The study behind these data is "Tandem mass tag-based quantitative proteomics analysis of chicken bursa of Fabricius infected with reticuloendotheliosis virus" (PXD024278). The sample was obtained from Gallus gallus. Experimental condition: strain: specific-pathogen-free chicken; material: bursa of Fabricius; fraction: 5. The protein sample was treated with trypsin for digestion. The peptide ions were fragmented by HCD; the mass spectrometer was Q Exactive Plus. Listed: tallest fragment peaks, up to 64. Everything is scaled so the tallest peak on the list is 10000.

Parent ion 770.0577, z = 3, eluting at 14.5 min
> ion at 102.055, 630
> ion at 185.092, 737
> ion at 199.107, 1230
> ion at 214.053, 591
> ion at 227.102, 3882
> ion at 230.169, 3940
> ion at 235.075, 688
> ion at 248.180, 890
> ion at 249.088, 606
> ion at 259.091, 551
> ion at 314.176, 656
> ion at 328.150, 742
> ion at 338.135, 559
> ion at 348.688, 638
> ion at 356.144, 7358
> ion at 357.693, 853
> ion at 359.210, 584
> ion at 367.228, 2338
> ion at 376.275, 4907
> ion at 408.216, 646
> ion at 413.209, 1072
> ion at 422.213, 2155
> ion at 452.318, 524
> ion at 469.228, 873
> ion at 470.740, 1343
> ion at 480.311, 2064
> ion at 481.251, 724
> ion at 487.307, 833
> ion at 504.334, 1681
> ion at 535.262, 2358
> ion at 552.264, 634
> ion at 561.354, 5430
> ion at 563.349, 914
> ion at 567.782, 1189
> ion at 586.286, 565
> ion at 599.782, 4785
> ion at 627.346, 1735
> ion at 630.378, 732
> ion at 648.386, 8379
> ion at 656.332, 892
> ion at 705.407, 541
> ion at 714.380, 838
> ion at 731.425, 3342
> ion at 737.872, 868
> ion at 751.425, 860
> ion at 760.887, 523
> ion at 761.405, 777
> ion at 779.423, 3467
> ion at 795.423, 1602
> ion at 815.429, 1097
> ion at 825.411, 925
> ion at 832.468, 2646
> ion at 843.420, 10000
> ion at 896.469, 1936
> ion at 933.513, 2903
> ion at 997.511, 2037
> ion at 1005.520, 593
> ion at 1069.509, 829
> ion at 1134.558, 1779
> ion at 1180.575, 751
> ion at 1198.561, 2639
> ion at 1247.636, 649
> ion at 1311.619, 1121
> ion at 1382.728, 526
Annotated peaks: {"376.275": "y1", "504.334": "y2", "561.354": "y3", "648.386": "y4", "795.423": "y5", "896.469": "y6", "997.511": "y7", "367.228": "b1", "480.311": "b2", "627.346": "b3", "314.176": "b3++", "714.380": "b4", "357.693": "b4++", "843.420": "b5", "422.213": "b5++", "470.740": "b6++", "1069.509": "b7", "535.262": "b7++", "1198.561": "b8", "599.782": "b8++", "487.307": "y2-NH3", "630.378": "y4-H2O", "731.425": "y5-CH4SO", "832.468": "y6-CH4SO", "933.513": "y7-CH4SO", "563.349": "b3-CH4SO", "348.688": "b4-H2O++", "779.423": "b5-CH4SO", "825.411": "b5-H2O", "413.209": "b5-H2O++", "1005.520": "b7-CH4SO", "1134.558": "b8-CH4SO", "1247.636": "b9-CH4SO", "452.318": "a2", "815.429": "a5", "199.107": "internal EP-CO", "227.102": "internal EP", "235.075": "internal M[Oxidation]S", "249.088": "internal TM[Oxidation]", "259.091": "internal EE", "338.135": "internal EPE-H2O", "356.144": "internal EPE", "469.228": "internal PEEI", "102.055": "imm E", "230.169": "cleaved tag"}
Match: [TMT6plex]-HIM[Oxidation]SEPEEITTM[Oxidation]SGQK[TMT6plex] [high, 99%]
Chemical formula: C91[13C]8H164N22[15N]2O34S2; Calculated mass: 2307.1492 Da; Mass error: +0.9 ppm; Explained intensity: 88%; Backbone bonds with an ion: 15 of 15; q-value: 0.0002; From protein: Cleavage and polyadenylation specificity factor subunit 3 (CPSF3, A0A8V0XIQ7); Observed mass: 2307.151 Da